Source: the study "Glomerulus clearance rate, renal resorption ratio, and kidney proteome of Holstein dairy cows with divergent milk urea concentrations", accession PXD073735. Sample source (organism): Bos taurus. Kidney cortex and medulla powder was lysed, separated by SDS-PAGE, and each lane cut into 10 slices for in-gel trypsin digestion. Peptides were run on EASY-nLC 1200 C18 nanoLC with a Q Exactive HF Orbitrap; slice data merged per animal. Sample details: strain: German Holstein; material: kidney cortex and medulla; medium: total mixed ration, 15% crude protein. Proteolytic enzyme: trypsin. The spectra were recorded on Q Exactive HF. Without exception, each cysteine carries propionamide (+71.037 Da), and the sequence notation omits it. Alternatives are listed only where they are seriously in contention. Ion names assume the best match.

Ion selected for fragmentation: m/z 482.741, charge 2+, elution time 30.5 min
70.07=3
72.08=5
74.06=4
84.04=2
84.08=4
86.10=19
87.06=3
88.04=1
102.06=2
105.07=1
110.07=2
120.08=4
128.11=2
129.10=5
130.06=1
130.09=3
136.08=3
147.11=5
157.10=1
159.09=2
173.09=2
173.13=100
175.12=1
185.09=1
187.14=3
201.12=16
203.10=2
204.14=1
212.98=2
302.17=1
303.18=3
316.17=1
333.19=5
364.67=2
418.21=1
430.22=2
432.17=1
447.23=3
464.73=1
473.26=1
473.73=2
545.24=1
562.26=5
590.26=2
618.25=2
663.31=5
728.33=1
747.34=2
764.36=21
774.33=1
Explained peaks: {"y1": 147.11, "y2": 333.19, "y3": 447.23, "y4": 562.26, "y5": 663.31, "y6": 764.36, "b2": 201.12, "b3": 302.17, "y1-18": 129.10, "y1-17": 130.09, "y2-17": 316.17, "y4-17": 545.24, "a2": 173.13, "precursor-18^2": 473.73, "int. TT-18": 185.09, "int. TT": 203.10, "int. TTDN": 432.17, "imm T": 74.06, "imm K-17": 84.08, "imm L/I": 86.10, "imm N": 87.06, "imm D": 88.04, "imm W": 159.09}
Candidates, best first:
1. SITTDNWK - near certain, 99%
Molecular formula: C42H65N11O15
Monoisotopic mass: 963.4662 Da
Matched intensity: 80%
Bonds covered: 6 of 7
Neutral mass: 963.467 Da
Stretches of unproven order: S1-I2